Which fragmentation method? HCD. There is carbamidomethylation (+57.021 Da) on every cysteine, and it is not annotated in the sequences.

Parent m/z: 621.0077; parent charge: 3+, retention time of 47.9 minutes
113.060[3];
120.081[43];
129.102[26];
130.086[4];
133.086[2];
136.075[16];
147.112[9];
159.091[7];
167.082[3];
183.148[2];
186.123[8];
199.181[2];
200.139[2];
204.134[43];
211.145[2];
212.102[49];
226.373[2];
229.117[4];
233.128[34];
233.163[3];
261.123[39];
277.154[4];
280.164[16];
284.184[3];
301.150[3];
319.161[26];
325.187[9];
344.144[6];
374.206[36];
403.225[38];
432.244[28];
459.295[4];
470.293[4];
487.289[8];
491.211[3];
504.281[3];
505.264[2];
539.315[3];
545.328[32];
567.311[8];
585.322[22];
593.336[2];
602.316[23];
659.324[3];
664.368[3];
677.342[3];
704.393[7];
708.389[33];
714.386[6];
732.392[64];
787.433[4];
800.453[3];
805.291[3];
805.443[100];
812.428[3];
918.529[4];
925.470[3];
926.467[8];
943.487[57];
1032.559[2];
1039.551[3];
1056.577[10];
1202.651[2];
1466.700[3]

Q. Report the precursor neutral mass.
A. It comes to 1860.001 Da, via (m/z − 1.00728) × 3.

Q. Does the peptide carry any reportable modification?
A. None.

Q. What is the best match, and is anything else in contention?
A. KLDLDFPNLPYLLDGK (confidence 99%)

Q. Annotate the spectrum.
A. {"imm F": 120.081, "y1-H2O": 129.102, "y1-NH3": 130.086, "imm Y": 136.075, "y1": 147.112, "int LP-CO": 183.148, "y2-H2O": 186.123, "y2": 204.134, "int LP": 211.145, "int PN": 212.102, "int LD": 229.117, "int PY-CO": 233.128, "int PY": 261.123, "int YL": 277.154, "y3-H2O": 301.150, "y3": 319.161, "int PNL": 325.187, "int DLD": 344.144, "int LPY": 374.206, "y7++": 403.225, "y4": 432.244, "b4": 470.293, "int LPYL": 487.289, "int DLDF": 491.211, "int YLLD": 505.264, "y5": 545.328, "b5-H2O": 567.311, "b5": 585.322, "int PYLLD": 602.316, "a6": 704.393, "y6": 708.389, "b6-H2O": 714.386, "b6": 732.392, "y7-H2O": 787.433, "y7": 805.443, "y8": 918.529, "b8-H2O": 925.470, "b8-NH3": 926.467, "b8": 943.487, "b9-NH3": 1039.551, "b9": 1056.577}